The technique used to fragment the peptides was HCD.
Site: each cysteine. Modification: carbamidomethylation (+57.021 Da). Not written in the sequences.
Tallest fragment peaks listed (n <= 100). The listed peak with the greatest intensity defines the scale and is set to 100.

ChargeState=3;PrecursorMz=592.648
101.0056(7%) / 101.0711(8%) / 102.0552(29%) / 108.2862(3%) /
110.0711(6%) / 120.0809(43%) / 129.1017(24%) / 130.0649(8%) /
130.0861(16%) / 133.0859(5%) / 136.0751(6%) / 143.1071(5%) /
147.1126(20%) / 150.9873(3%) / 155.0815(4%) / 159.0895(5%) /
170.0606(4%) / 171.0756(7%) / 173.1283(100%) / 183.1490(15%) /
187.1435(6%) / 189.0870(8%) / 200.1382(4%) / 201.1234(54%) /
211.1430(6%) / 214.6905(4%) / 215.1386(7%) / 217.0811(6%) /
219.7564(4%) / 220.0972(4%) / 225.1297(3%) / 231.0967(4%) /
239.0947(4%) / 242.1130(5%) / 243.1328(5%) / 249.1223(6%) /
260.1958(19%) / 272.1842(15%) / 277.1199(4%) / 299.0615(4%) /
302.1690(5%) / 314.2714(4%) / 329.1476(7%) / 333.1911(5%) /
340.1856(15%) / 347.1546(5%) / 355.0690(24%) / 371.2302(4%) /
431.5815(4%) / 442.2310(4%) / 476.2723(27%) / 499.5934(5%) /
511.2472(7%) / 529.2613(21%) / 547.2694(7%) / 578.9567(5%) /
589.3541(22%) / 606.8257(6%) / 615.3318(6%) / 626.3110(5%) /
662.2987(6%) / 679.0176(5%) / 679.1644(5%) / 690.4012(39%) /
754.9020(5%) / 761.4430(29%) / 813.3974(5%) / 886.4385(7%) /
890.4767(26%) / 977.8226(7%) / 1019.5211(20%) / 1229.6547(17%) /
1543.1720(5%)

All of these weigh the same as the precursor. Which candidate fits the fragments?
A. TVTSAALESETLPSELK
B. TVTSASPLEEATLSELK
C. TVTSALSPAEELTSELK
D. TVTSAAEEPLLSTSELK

B.

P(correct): 99%
Ion assignments:
E immonium	102.0552
y1-H2O	129.1017
y1-NH3	130.0861
y1	147.1126
int(TS-H2O)	171.0756
a2	173.1283
int(PL-CO)	183.1490
int(TL-CO)	187.1435
int(TS)	189.0870
b2	201.1234
int(PL)	211.1430
int(TL)	215.1386
int(SE)	217.0811
int(LE)	243.1328
y2	260.1958
b3	302.1690
int(PLE)	340.1856
int(TSAS)	347.1546
y3-H2O	371.2302
b5-H2O	442.2310
y4	476.2723
b6-H2O	529.2613
b6	547.2694
y5	589.3541
y11-NH3²⁺	606.8257
y11²⁺	615.3318
b7-H2O	626.3110
y6	690.4012
y7	761.4430
b9	886.4385
y8	890.4767
y9	1019.5211
y11	1229.6547